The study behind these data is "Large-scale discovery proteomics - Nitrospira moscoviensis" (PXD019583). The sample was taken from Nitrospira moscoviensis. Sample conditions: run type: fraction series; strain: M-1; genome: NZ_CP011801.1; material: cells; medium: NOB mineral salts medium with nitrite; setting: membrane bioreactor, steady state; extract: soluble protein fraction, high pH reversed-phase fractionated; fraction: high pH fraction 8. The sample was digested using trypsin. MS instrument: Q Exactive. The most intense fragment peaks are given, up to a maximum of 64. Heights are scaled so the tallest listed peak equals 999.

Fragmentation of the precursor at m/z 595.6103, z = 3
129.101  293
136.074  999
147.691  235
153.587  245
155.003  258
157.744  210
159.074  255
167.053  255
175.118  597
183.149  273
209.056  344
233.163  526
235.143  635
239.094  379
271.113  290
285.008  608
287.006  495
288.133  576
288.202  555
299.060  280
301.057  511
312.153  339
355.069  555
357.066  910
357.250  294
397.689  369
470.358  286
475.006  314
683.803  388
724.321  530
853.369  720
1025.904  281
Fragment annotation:
mz,ion
136.07,immonium Y
159.07,b2+
175.12,y1+
288.13,b3-H2O+
683.80,y10++
724.32,y5+
853.37,y6+
Sequence: ASFIYVNHEYQEER, probability 90%
Modified residues: none | Error: -4.2 ppm | Matched intensity: 29% | Backbone bonds with an ion: 5 of 13 | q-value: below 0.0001 | From protein: NADH-quinone oxidoreductase, subunit F (nuoF, A0A0K2GHL7) | Location: 120-133 | Protein's organism: Nitrospira moscoviensis | Order not fixed by the main ion series: A1-S2, F3-I4, Y5-H8, Y10-E13